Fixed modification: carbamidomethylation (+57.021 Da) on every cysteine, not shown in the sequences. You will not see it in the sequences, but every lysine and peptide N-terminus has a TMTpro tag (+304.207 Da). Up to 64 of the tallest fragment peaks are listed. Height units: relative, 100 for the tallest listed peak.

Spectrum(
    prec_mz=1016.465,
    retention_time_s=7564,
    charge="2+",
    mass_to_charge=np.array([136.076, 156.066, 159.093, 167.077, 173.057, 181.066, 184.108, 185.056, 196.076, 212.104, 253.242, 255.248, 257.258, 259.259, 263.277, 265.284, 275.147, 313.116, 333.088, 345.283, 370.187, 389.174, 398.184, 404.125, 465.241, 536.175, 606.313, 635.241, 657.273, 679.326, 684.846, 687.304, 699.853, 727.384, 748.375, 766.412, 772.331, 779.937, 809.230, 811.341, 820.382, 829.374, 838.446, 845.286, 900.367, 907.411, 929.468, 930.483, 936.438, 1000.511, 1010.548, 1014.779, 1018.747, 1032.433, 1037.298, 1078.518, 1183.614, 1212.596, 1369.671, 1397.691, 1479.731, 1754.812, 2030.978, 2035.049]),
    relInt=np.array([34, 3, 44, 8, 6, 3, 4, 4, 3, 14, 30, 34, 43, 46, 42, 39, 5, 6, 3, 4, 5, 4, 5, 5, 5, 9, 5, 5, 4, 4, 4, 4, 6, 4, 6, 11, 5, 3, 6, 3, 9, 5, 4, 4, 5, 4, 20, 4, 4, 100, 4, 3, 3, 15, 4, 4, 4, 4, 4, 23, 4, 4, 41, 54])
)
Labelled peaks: 136.08 imm(Y), 159.09 imm(W), 333.09 internal-CDG, 398.18 internal-PNW, 404.13 internal-CDGA, 536.18 y5, 635.24 y6, 766.41 b4, 929.47 b5, 1000.51 b6, 1032.43 y9, 1397.69 b9, 1479.73 b10-NH3, 1754.81 b12-NH3
Candidate peptides:
* TSLCYAPNWVCDGAN	likely
Observed mass: 2030.915 Da

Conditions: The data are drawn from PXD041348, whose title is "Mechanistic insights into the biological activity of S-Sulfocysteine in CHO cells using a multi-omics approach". The sample was prepared from Cricetulus griseus. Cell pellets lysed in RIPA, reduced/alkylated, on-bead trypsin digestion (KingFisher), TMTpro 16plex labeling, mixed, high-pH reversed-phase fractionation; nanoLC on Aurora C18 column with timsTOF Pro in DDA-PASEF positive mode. Sample conditions: run type: fraction series; strain: CHO-K1 GS; material: cells; extract: tryptic peptides, high pH reversed-phase fraction; fraction: fraction 3. Enzyme: trypsin. The spectra were recorded on timsTOF Pro.